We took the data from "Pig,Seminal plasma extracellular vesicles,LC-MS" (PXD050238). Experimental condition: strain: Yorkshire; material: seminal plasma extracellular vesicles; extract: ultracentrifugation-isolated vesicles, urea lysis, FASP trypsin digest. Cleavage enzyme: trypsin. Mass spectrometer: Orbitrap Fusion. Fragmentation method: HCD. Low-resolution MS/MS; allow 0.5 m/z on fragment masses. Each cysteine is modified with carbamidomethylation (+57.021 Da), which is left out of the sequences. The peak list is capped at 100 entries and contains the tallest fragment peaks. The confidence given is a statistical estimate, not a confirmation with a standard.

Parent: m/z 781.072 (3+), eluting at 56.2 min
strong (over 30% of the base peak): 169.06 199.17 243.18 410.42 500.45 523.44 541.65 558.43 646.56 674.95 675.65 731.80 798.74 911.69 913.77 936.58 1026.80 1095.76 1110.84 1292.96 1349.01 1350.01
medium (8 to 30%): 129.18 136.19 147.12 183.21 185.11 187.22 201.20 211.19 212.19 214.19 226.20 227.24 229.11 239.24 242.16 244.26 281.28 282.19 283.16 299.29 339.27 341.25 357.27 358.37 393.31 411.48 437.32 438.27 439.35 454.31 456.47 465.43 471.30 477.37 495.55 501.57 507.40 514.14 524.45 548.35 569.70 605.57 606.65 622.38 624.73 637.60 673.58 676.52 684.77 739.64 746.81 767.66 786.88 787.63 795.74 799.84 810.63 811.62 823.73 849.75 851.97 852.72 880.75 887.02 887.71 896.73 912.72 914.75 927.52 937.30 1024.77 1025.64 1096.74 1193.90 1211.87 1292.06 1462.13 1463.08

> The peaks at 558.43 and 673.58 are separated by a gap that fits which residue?
Peak-to-peak difference 115.15; matches aspartate (D), residue mass 115.03.

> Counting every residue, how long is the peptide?
Its length is 21 residues.

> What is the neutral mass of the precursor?
2340.194 Da = 3 × (m/z − 1.00728).

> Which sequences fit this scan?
{"LDQNPALQIGPVAITHDGYYR": "99%"}

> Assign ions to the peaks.
136.19 is immonium Y | 357.27 is b3+ | 456.47 is y7++ | 471.30 is b4+ | 558.43 is y4+ | 646.56 is y11++ | 673.58 is y5+ | 674.95 is y12++ | 731.80 is y13++ | 795.74 is y14++ | 810.63 is y6+ | 880.75 is b8+ | 887.71 is y16++ | 911.69 is y7+ | 912.72 is y7+ isotope | 1024.77 is y8+ | 1025.64 is y8+ isotope | 1095.76 is y9+ | 1096.74 is y9+ isotope | 1292.06 is y11+ | 1349.01 is y12+ | 1350.01 is y12+ isotope | 1462.13 is y13+ | 1463.08 is y13+ isotope

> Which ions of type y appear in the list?
y4, y5, y6, y7, y8, y9, y11, y12, y13, y14 and y16.

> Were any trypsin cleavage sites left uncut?
There are none.

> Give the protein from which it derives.
CD200 receptor 1 like (CD200R1L, A0A8D0TZF5), residues 204 to 224; it is shared, with other genes numbering 5.

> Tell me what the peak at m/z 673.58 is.
What appears at m/z 673.58 is y5+, namely the last 5 residues (DGYYR), charge 1+.